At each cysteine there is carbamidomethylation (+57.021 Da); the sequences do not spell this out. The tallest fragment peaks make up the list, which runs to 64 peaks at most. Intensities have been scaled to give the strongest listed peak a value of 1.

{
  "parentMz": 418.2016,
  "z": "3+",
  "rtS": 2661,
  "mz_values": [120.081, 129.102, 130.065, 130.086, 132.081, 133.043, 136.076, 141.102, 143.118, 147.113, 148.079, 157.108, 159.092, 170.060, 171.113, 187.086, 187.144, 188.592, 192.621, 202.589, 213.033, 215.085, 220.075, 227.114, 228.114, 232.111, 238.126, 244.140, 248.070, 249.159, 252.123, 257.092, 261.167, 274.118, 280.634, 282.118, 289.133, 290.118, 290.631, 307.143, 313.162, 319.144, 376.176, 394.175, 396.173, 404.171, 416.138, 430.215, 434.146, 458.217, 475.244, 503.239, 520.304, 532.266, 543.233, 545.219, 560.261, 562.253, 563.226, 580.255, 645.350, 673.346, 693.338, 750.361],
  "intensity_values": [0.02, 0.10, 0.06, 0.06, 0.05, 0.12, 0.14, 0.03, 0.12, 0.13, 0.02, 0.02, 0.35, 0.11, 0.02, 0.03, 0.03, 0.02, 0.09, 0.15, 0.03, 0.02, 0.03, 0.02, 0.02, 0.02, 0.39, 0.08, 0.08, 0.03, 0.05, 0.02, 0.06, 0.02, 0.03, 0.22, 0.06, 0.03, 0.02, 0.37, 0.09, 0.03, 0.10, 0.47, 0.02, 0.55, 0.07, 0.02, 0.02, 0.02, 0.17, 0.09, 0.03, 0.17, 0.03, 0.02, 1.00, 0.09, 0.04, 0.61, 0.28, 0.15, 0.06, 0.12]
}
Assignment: RSCVGIWSCK
Confidence in the match: almost certain
PTMs: only the fixed ones
Monoisotopic mass: 1251.5852 Da
Explained intensity: 80%
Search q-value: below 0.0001
From protein: 60S ribosomal protein L37a (LOC113507742, A0A7E5X1D5)
Position in protein: 49-58
Neutral mass: 1251.583 Da
Order taken from the database: R1-S2
Interpreted peaks: y1 (147.113), y2 (307.143), y3 (394.175), y4 (580.255), y4²⁺ (290.631), y5 (693.338), y6 (750.361), b2 (244.140), b3 (404.171), b3²⁺ (202.589), b4 (503.239), b4²⁺ (252.123), b5 (560.261), b5²⁺ (280.634), b6 (673.346), b7²⁺ (430.215), y1-H2O (129.102), y1-NH3 (130.086), y2-H2O (289.133), y2-NH3 (290.118), y4-NH3 (563.226), y4-NH3²⁺ (282.118), b2-NH3 (227.114), b5-NH3 (543.233), a3 (376.176), a4 (475.244), a5 (532.266), a6 (645.350), int GI-CO (143.118), int GI (171.113), int SC-CO (220.075), int SC (248.070), int WS (274.118), int WSC-H2O (416.138), int WSC (434.146), immonium C(cam) (133.043), immonium W (159.092)

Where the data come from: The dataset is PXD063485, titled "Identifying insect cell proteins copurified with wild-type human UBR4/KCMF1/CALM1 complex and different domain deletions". Origin (species): Trichoplusia ni. The sample: strain: High Five cells; material: purified recombinant human UBR4/KCMF1/CALM1 complex with copurified insect proteins; extract: HisTrap affinity and size-exclusion purification. Protease for the digest: trypsin. How were the spectra acquired? On Orbitrap Exploris 480, using HCD.